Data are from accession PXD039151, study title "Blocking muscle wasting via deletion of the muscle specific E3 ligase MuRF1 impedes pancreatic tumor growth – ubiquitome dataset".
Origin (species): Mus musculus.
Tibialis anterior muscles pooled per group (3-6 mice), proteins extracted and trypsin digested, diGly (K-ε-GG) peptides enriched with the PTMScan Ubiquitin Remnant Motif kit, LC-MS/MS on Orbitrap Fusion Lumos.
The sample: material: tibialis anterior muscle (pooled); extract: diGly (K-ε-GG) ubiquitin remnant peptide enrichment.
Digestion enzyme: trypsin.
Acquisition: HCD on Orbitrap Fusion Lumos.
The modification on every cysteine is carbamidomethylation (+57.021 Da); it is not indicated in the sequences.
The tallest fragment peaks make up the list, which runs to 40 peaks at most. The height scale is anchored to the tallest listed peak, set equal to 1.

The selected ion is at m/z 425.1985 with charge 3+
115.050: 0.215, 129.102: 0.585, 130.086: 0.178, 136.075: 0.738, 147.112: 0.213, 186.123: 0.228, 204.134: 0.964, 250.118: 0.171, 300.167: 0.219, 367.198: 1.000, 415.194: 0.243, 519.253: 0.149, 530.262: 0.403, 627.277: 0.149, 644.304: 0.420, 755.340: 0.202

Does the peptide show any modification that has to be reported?
Yes, the following: a diglycine remnant of ubiquitin on K2.

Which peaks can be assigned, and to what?
129.102 (y1-H2O+) | 130.086 (y1-NH3+) | 136.075 (immonium Y) | 147.112 (y1+) | 186.123 (y2-H2O+) | 204.134 (y2+) | 300.167 (b2+) | 367.198 (y3+) | 415.194 (b3+) | 530.262 (y4+) | 627.277 (y5-NH3+) | 644.304 (y5+) | 755.340 (y6-NH3+)

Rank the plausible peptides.
GK(gg)DSQNYYGK - 99%

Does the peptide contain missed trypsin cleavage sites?
There are none.

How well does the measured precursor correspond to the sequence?
Theoretical m/z 425.1984; mass error +0.2 ppm.

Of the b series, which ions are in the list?
b2 and b3.

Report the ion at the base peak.
m/z 367.198 is labelled y3+, which refers to the last 3 residues (YGK), charge 1+.